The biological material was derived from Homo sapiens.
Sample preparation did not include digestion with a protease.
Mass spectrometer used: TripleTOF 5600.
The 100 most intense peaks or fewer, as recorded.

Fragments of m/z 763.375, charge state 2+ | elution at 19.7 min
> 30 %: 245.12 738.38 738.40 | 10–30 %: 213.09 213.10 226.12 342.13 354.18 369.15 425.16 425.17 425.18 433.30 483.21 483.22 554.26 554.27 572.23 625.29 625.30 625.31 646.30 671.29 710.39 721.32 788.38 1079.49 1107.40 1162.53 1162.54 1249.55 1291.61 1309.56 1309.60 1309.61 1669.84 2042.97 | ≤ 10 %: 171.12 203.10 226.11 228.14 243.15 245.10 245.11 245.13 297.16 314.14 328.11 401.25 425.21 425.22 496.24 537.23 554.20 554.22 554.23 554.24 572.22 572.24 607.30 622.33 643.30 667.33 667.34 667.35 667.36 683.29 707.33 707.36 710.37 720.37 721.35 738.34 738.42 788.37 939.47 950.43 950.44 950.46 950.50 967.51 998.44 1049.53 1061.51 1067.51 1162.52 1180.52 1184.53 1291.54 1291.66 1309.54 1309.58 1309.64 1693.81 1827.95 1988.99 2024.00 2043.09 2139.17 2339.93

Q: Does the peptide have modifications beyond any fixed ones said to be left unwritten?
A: No.

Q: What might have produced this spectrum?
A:
1) APQQEALPDETEVV - 0.99

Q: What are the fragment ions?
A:
- 342.13: int(PDE)
- 354.18: int(PQQ)
- 425.22: b4
- 483.22: int(PQQE)
- 537.23: b5-17
- 554.26: b5
- 607.30: b6-18
- 625.30: b6
- 667.34: int(PQQEAL)
- 671.29: int(PDETEV)
- 710.39: a7
- 720.37: b7-18
- 721.35: b7-17
- 738.38: b7
- 788.37: y7
- 950.46: b9
- 1061.51: b10-18
- 1079.49: b10
- 1162.54: b11-18
- 1291.61: b12-18
- 1309.60: b12